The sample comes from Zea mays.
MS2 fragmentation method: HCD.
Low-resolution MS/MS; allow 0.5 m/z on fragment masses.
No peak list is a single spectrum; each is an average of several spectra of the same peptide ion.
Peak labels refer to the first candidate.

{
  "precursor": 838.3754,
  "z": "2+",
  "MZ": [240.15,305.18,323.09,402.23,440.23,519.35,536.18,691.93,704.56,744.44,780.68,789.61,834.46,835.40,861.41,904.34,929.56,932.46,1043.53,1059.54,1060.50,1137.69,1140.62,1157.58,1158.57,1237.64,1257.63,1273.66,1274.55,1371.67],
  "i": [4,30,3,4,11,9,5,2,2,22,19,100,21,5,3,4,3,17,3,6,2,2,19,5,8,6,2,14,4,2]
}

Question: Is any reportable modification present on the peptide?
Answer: Yes. Mods: phosphorylation on S4.

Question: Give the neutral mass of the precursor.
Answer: The neutral mass is 1674.736 Da, from (m/z − 1.00728) × 2.

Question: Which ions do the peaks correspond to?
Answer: 789.61 is precursor-H3PO4++ | 305.18 is y(3) | 744.44 is y(7) | 834.46 is b(10)-H3PO4 | 780.68 is y(16)++ | 1140.62 is y(13) | 932.46 is b(10) | 1273.66 is b(14)-H3PO4 | 519.35 is y(5) | 1158.57 is b(13)-H3PO4 | 1059.54 is b(12)-H3PO4 | 1157.58 is b(12) | 536.18 is b(4) | 835.40 is b(10)-H3PO4 M+1 | 904.34 is a(10) | 1274.55 is b(14)-H3PO4 M+1 | 402.23 is y(4)-H2O | 1043.53 is y(12) | 861.41 is b(9) | 929.56 is y(10) | 1060.50 is b(12)-H3PO4 M+1 | 1371.67 is b(14)

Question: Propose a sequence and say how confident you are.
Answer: DRPS[+79.9663]PGGGGAPQVDTGK
Certainty: 0.99

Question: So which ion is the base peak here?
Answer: The peak at m/z 789.61 is the ion precursor-H3PO4++, which here means the whole peptide after loss of phosphoric acid.